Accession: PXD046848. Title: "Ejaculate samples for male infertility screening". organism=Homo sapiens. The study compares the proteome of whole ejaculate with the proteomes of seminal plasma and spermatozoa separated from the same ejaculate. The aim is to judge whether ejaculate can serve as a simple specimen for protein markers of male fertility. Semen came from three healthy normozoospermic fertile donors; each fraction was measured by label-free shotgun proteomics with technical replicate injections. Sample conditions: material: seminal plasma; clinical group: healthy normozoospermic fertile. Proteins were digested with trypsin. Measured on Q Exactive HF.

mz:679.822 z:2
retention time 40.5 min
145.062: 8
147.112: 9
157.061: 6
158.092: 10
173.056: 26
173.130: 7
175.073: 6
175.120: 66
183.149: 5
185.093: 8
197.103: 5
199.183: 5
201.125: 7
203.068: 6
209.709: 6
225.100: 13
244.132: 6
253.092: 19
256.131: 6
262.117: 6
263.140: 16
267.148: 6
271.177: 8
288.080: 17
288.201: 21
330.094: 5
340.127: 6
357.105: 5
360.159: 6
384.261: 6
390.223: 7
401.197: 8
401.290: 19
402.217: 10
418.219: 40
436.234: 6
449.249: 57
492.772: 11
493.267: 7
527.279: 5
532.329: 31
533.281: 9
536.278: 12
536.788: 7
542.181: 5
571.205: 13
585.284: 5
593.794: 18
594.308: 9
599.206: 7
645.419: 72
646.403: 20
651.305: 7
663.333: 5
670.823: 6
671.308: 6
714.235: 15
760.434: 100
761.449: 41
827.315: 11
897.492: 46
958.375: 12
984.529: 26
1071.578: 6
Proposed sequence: GDDSSHDLMLLR
Match confidence: 99%
Modifications: none
Monoisotopic mass: 1357.6296 Da
Matched intensity: 72%
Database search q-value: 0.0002
Observed mass: 1357.629 Da
Termini: one end was not made by the enzyme
Stretches of unproven order: none
Peak annotations: 760.434 -> y(6), 645.419 -> y(5), 175.120 -> y(1), 449.249 -> y(7)++, 897.492 -> y(7), 532.329 -> y(4), 984.529 -> y(8), 173.056 -> b(2), 288.201 -> y(2), 253.092 -> int HD, 401.290 -> y(3), 593.794 -> y(10)++, 288.080 -> b(3), 714.235 -> b(7), 225.100 -> int SH, 958.375 -> b(9), 536.278 -> y(9)++, 827.315 -> b(8), 492.772 -> y(8)++, 158.092 -> y(1)-NH3, 271.177 -> y(2)-NH3, 145.062 -> a(2), 651.305 -> y(11)++, 599.206 -> b(6), 1071.578 -> y(9), 360.159 -> int DLM, 203.068 -> int DS, 175.073 -> int SS, 671.308 -> p-NH3++, 670.823 -> p-H2O++, 340.127 -> int SHD, 157.061 -> int SS-H2O, 384.261 -> y(3)-NH3, 197.103 -> int SH-CO, 357.105 -> b(4)-H2O, 527.279 -> y(9)-H2O++, 585.284 -> y(10)-NH3++